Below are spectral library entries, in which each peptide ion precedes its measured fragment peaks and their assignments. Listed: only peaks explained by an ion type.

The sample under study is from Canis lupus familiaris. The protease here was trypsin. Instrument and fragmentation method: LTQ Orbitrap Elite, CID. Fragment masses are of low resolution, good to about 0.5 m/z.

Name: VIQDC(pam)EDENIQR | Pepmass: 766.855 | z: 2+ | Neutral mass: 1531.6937
m/e;Relative intensity;Annotation
303.2;17;y2
341.3;7;b3
416.3;9;y3
456.3;5;b4
530.4;24;y4
531.4;6;y4 13C
630.4;5;b5
652.1;42;y10-H2O^2
659.4;13;y5
661.0;100;y10^2
717.6;16;y11^2
758.2;22;precursor-H2O^2
774.5;10;y6
874.5;5;b7
903.6;14;y7
904.6;7;y7 13C
1003.6;9;b8
1004.6;5;b8 13C
1077.6;26;y8
1078.6;13;y8 13C
1192.6;38;y9
1193.6;20;y9 13C
1230.7;19;b10
1231.7;6;b10 13C
1303.7;5;y10-NH3
1320.8;14;y10
1321.8;6;y10 13C
1358.7;9;b11
1359.8;6;b11 13C
$$$$
Estimated confidence: 0.90

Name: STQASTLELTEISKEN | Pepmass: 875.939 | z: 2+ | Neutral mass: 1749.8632
m/e;Relative intensity;Annotation
370.2;23;b4-H2O
390.2;29;y3
477.1;37;y4
590.4;30;y5
671.4;48;b7-H2O
719.4;23;y6
782.0;28;y14^2
800.3;23;b8-H2O
809.9;100;b15^2
820.4;52;y7
913.6;20;b9-H2O
931.5;54;b9
1014.6;31;b10-H2O
1032.7;39;b10
1062.6;23;y9
1161.6;49;b11
1256.7;53;b12-H2O
1274.7;70;b12
1343.7;28;b13-H2O
$$$$
Estimated confidence: 0.99